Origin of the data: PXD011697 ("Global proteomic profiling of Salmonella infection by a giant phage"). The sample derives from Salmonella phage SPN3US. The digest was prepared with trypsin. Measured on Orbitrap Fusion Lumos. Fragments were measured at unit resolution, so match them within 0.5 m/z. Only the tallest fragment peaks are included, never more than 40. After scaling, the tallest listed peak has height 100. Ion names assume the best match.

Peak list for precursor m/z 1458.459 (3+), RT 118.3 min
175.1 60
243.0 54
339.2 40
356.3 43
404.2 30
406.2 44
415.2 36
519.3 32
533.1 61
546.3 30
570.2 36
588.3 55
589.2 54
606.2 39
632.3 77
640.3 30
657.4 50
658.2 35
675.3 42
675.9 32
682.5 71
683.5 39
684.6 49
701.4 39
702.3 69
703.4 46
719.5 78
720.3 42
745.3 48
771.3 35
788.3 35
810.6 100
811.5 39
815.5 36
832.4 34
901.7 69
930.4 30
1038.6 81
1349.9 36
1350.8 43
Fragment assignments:
- y1, 175.1
- y6, 682.5
- y7, 810.6
- y9, 1038.6
- y12, 1349.9
- b5, 606.2
- b6, 719.5
- b7, 832.4
- b5-H2O, 588.3
- b6-NH3, 702.3
- y6+i, 683.5
- b6+i, 720.3
- y7+i, 811.5
Sequence: EAYNQLINPEPVM[Oxidation]FPTVADLNVTPLQLPVDIDKPILAIR (weak, 60%)
Precursor neutral mass: 4372.355 Da